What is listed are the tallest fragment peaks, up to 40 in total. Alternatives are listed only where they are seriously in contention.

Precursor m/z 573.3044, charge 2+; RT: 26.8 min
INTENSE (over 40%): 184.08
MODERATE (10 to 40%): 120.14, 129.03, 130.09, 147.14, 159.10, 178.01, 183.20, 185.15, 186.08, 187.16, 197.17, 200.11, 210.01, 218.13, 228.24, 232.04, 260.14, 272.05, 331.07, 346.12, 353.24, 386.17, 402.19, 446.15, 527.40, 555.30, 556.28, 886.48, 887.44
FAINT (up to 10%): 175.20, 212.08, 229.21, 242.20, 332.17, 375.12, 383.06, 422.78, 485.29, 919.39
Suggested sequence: [+57.0215]-AMGEQAVALAK
Assignment confidence: 40%
Other possibilities: AM[+57.0215]GEQAVALAK [35%]; AMGE[+57.0215]QAVALAK [10%]
These differ only in where the modification sits.
From protein: Propionyl-CoA carboxylase alpha chain, mitochondrial (Pcca, A0A8I6A8G9); Position in protein: 326-336; Organism: Rattus norvegicus
Fragment annotation for the leading candidate: 200.11 is y(2)-H2O, 232.04 is a(2), 129.03 is b(1), 886.48 is y(9), 556.28 is b(5)-H2O, 555.30 is y(6)-NH3, 402.19 is y(4), 887.44 is y(9) iso1, 331.07 is y(3), 147.14 is y(1), 260.14 is b(2), 218.13 is y(2), 446.15 is b(4)

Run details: Sample: Rattus norvegicus. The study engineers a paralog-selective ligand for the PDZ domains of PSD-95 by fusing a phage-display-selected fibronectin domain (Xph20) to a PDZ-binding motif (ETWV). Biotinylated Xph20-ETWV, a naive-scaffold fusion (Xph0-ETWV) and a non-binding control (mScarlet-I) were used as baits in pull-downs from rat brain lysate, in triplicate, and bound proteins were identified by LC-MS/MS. Experimental condition: strain: Sprague-Dawley; material: brain lysate pull-down; extract: streptavidin pull-down, in-gel tryptic digest. Digest: trypsin. The instrument in this experiment was Orbitrap Fusion Lumos; ions were fragmented by HCD. Expect fragment mass errors of up to 0.5 m/z.